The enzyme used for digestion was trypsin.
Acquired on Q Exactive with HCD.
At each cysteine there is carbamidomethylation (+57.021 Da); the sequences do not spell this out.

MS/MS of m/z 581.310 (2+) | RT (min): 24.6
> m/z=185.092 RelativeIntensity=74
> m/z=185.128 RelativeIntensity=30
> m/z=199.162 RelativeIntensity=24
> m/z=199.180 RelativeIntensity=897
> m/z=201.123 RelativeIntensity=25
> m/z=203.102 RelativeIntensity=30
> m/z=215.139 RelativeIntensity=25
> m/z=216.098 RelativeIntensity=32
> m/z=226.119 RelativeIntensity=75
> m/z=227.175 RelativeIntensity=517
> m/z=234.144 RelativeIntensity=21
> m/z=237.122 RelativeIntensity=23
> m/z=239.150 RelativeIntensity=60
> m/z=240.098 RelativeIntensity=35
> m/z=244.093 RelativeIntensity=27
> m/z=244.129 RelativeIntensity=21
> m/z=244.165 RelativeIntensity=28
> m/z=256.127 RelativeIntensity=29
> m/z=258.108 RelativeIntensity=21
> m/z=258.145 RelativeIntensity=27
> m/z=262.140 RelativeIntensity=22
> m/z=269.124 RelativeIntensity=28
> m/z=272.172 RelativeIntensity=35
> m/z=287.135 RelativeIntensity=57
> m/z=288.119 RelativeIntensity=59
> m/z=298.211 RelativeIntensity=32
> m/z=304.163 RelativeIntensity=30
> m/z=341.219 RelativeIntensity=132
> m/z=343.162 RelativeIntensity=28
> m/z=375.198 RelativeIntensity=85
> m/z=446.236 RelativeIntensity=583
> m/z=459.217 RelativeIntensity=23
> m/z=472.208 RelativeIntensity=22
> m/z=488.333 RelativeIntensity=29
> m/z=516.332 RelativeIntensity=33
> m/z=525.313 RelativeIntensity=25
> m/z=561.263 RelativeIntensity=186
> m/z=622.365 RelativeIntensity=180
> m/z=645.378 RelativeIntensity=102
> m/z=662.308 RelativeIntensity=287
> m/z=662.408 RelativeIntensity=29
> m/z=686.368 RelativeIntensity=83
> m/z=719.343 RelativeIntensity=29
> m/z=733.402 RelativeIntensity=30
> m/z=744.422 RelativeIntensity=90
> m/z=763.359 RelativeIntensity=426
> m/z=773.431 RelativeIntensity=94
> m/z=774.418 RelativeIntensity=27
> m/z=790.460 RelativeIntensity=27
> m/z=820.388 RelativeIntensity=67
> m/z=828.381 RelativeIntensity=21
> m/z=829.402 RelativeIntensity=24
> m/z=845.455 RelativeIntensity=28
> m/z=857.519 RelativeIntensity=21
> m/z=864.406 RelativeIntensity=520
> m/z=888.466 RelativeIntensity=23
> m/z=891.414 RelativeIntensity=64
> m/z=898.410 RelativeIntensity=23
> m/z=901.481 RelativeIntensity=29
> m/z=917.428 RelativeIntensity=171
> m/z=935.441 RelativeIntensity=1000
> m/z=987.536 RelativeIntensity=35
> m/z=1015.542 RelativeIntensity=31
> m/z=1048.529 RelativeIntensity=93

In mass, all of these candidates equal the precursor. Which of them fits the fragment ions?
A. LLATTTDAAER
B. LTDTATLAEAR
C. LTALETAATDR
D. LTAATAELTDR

A, that is, LLATTTDAAER. Matched b and y ions stand at 11 for A, 4 for B, 3 for C and 2 for D.

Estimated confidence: 99%
Ions assigned:
935.441: y(9)
199.180: a(2)
446.236: y(4)
864.406: y(8)
227.175: b(2)
763.359: y(7)
662.308: y(6)
561.263: y(5)
917.428: y(9)-H2O
1048.529: y(10)
375.198: y(3)
185.092: internal TT-H2O
288.119: internal TDA
287.135: y(2)-NH3
298.211: b(3)
185.128: internal LA
304.163: y(2)
203.102: internal TT
459.217: y(9)-H2O++
258.108: internal DAA